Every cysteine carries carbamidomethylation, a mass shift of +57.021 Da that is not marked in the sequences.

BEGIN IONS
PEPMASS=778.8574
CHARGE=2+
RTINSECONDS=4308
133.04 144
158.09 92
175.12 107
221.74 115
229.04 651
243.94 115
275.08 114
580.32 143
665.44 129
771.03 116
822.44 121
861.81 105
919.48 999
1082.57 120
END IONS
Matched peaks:
- y7, 919.48
- y4, 580.32
- y6, 822.44
- y8, 1082.57
- y1, 175.12
Candidate: EACNYPLELYER
Conf.: 90%
Lower-ranked matches: n/a
Monoisotopic mass: 1555.6977 Da | Precursor error: +1.6 ppm | Share of listed intensity explained: 49% | Backbone bonds with an ion: 5 of 11 | Protein match: Protein kinase C gamma type (PRKCG, P05129) | Peptide ends: one end was not made by the enzyme | Residues whose order the peaks leave open: E1-N4, L7-E8, L9-E11

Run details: Biological source: Homo sapiens. Experimental condition: material: frontal cortex; clinical group: Alzheimer's disease. Protein digestion was performed with trypsin. The fragmentation method was HCD, and the measurements were made on Orbitrap Eclipse.